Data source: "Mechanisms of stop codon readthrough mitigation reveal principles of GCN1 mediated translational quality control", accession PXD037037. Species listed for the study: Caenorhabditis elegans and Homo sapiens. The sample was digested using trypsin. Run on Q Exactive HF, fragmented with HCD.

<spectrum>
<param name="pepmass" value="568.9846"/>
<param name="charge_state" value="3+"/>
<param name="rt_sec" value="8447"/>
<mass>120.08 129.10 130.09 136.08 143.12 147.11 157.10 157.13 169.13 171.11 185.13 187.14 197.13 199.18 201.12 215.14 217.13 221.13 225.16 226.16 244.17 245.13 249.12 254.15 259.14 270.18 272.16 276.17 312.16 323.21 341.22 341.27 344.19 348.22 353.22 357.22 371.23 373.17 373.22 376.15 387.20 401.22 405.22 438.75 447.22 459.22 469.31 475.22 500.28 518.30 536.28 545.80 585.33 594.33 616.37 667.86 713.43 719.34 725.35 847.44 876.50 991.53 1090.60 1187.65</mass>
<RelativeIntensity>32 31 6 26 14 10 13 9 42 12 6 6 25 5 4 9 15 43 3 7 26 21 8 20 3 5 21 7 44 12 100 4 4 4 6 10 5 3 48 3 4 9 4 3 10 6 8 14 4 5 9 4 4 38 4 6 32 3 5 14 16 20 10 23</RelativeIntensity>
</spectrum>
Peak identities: 147.11 (y1), 244.17 (y2), 341.22 (y3), 171.11 (y3(2+)), 469.31 (y4), 713.43 (y6), 357.22 (y6(2+)), 876.50 (y7), 438.75 (y7(2+)), 991.53 (y8), 1090.60 (y9), 545.80 (y9(2+)), 1187.65 (y10), 594.33 (y10(2+)), 667.86 (y11(2+)), 157.10 (b2), 270.18 (b3), 371.23 (b4), 518.30 (b5), 130.09 (y1-NH3), 226.16 (y2-H2O), 323.21 (y3-H2O), 353.22 (b4-H2O), 500.28 (b5-H2O), 129.10 (a2), 169.13 (internal-PV-CO), 187.14 (internal-IT-CO), 197.13 (internal-PV), 215.14 (internal-IT), 217.13 (internal-FP-CO), 221.13 (internal-TF-CO), 245.13 (internal-FP), 249.12 (internal-TF), 254.15 (internal-GIT-H2O), 272.16 (internal-GIT), 276.17 (internal-FK), 312.16 (internal-PVD), 344.19 (internal-FPV), 373.22 (internal-PFK), 376.15 (internal-DYP), 459.22 (internal-FPVD), 475.22 (internal-PVDY), 536.28 (internal-YPFK), 719.34 (internal-PVDYPF), 120.08 (F immonium), 136.08 (Y immonium)
Peptide call: VGITFPVDYPFKPPK
Certainty: high
Chemical formula: C85H125N17O20
Calculated monoisotopic mass: 1703.9287 Da
Mass error: +1.9 ppm
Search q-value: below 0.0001
Species: Caenorhabditis elegans